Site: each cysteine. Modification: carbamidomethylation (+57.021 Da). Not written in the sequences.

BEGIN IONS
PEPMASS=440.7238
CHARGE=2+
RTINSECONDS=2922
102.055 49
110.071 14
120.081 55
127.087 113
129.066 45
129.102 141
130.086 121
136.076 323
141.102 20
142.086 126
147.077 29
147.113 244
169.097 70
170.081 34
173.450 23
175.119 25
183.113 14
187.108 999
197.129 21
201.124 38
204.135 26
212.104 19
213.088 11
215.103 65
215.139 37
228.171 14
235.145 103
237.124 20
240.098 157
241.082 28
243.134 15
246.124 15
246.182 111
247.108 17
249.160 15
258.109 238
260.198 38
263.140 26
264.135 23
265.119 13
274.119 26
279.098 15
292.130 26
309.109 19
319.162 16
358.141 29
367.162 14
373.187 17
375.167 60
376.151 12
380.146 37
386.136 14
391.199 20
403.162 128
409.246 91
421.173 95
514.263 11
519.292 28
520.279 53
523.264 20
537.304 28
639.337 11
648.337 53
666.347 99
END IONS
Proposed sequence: DVEQYVK 0.99
Calculated mass: 879.4338 Da | Error: -0.9 ppm | Measured neutral mass: 879.433 Da | Residues the ladder does not order: D1-V2
Assigned peaks: a2 187.108, immonium Y 136.076, y1 147.113, int(EQ) 258.109, int(EQ-H2O) 240.098, y1-H2O 129.102, int(EQY-H2O) 403.162, y1-NH3 130.086, y2 246.182, int(YV-CO) 235.145, y5 666.347, int(EQY) 421.173, y3 409.246, b2 215.103, y4-NH3 520.279, y5-H2O 648.337, immonium E 102.055, y4 537.304, y4-H2O 519.292, int(YV) 263.140, int(QY) 292.130, int(QY-CO) 264.135, int(QYV) 391.199, y2-H2O 228.171

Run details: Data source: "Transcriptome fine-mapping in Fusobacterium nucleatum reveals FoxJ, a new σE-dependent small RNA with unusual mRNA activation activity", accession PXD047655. Species: Fusobacterium nucleatum subsp. nucleatum ATCC 23726. Conditions of this sample: strain: ATCC 23726; material: cells; genome: NZ_CP028109.1. The digesting enzyme was trypsin. Which instrument and fragmentation? Orbitrap Fusion and HCD.